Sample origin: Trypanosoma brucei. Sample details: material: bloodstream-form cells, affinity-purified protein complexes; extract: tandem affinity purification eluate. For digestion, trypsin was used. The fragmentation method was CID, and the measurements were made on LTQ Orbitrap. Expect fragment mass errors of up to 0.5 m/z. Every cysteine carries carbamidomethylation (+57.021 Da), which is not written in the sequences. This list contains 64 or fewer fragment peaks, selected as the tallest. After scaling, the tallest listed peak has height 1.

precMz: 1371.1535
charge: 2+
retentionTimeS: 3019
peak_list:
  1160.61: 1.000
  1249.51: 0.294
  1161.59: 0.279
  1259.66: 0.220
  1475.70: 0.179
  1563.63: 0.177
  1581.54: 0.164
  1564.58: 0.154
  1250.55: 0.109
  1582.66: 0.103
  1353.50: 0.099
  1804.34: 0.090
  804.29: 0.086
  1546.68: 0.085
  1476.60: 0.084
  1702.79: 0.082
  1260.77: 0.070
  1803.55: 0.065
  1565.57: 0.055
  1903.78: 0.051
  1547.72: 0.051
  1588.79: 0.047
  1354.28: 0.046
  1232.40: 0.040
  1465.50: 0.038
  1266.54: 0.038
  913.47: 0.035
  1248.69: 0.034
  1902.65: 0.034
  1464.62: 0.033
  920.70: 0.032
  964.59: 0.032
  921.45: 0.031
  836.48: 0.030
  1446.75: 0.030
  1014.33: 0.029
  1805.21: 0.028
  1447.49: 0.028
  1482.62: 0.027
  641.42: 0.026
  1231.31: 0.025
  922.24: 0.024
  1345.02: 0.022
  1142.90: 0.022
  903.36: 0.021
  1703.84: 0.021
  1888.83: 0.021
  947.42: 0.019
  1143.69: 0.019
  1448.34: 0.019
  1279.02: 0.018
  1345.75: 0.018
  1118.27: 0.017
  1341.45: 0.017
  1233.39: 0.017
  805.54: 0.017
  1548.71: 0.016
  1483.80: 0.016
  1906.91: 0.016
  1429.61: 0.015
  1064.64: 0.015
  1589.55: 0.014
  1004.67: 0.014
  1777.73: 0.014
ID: QGGQFGTYVTNLSEVPVQCADEITK
Assignment confidence: very high
Modifications: only the fixed ones
Calculated monoisotopic mass: 2740.3014 Da
Precursor error: -3.3 ppm
Bonds covered: 8 of 24
Protein match: Kinesin-like protein (Tb10.61.1750, Q388B7)
Residues: 643-667
Measured neutral mass: 2740.292 Da
Fragment ions: 1160.61 y10, 1249.51 b12-NH3, 1161.59 y10 isotope, 1259.66 y11, 1475.70 y13, 1563.63 b15-H2O, 1581.54 b15, 1564.58 b15-H2O isotope, 1250.55 b12-NH3 isotope, 1582.66 b15 isotope, 1353.50 b13, 1476.60 y13 isotope, 1702.79 y15, 1260.77 y11 isotope, 1588.79 y14, 1266.54 b12, 1248.69 b12-H2O, 1464.62 b14-H2O, 964.59 y8, 836.48 y7, 1482.62 b14, 1703.84 y15 isotope, 1888.83 b18-NH3, 1483.80 b14 isotope